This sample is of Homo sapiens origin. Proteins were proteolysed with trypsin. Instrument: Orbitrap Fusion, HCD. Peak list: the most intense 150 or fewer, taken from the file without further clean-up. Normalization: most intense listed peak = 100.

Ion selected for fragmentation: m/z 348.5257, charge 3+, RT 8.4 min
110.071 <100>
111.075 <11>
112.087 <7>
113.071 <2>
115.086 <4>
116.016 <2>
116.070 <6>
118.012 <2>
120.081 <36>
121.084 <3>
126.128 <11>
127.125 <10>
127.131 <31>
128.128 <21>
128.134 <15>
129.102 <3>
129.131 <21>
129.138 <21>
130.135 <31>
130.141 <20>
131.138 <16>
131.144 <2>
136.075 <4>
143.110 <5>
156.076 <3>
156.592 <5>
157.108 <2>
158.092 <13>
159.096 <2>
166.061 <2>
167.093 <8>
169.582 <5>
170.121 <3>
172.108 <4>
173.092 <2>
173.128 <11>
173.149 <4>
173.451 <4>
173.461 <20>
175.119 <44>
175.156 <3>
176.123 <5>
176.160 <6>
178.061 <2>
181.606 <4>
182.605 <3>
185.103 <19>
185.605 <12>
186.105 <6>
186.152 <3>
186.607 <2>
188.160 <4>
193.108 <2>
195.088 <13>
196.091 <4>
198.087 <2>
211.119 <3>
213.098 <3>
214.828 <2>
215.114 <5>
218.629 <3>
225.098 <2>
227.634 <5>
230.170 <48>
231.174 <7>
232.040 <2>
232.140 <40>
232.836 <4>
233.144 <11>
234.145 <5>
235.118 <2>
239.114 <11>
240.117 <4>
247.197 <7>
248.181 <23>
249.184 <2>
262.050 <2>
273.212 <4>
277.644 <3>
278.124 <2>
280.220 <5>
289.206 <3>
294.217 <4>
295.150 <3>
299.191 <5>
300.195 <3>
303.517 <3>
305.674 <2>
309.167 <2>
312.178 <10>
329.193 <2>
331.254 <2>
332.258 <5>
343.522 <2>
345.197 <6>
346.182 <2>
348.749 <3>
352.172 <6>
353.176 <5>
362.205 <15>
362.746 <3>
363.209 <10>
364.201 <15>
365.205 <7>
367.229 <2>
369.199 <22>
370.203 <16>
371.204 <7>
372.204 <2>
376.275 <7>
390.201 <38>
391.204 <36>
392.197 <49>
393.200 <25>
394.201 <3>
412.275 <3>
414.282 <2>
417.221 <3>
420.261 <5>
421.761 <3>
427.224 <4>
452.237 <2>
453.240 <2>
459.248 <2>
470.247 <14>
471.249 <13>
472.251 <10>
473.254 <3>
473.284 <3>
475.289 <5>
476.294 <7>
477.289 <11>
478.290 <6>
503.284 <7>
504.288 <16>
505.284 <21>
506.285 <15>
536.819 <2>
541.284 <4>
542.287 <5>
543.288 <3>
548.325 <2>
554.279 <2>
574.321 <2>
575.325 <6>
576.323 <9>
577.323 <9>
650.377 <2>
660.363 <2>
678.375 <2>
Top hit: (+229.16)-C(+57.02)LATHGR - very high, 99%
Modifications: a TMT 6/10/11-plex tag on the N-terminus and carbamidomethylation on C1
Monoisotopic mass: 1042.5545 Da
Error: +0.7 ppm
Matched intensity: 47%
Bond coverage: 6 of 6
From protein: Fatty acid synthase (FASN, P49327)
Residues: 1759-1765
Residues whose order the peaks leave open: none
Peak annotations: 110.071 [imm(H)], 230.170 [tag ion], 175.119 [y1], 232.140 [y2], 390.201 [b1], 127.131 [reporter ion], 130.135 [reporter ion], 369.199 [y3], 129.131 [reporter ion], 129.138 [reporter ion], 128.128 [reporter ion], 130.141 [reporter ion], 185.103 [y3++], 131.138 [reporter ion], 128.134 [reporter ion], 362.205 [a1], 470.247 [y4], 158.092 [y1-NH3], 126.128 [reporter ion], 111.075 [imm(H) isotope], 233.144 [y2 isotope], 127.125 [reporter ion], 503.284 [b2], 112.087 [imm(R-NH3)], 231.174 [tag ion isotope], 352.172 [y3-NH3], 176.123 [y1 isotope], 215.114 [y2-NH3], 475.289 [a2], 541.284 [y5], 452.237 [y4-H2O], 131.144 [reporter ion], 574.321 [b3], 157.108 [y1-H2O], 159.096 [y1-NH3 isotope]